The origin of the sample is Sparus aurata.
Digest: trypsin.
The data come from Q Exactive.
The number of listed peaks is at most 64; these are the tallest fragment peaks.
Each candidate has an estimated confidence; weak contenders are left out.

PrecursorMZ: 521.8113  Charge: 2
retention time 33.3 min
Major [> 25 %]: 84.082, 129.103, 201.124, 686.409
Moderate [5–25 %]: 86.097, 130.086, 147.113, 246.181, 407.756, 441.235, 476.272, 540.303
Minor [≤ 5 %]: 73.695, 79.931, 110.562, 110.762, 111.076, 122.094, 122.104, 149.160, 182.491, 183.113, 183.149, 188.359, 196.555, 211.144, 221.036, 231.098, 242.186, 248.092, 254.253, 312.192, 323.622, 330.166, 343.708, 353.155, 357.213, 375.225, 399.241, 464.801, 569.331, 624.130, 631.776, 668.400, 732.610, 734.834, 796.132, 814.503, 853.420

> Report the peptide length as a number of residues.
Residues: 9.

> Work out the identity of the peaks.
129.103 y1-18
686.409 y6
201.124 a2
84.082 imm. K-17
441.235 int. PITE
246.181 y2
147.113 y1
407.756 y7^2
130.086 y1-17
476.272 y4
540.303 int. PITEV
86.097 imm. L/I
814.503 y7
668.400 b6
399.241 y7-17^2
343.708 y6^2
312.192 int. PIT
330.166 int. TEV
357.213 b3
375.225 y3

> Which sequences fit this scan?
DIKPITEVK - high

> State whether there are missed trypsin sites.
Missed sites: 0.

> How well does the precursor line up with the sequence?
Since the calculated m/z is 521.8108, the error works out to +1.0 ppm.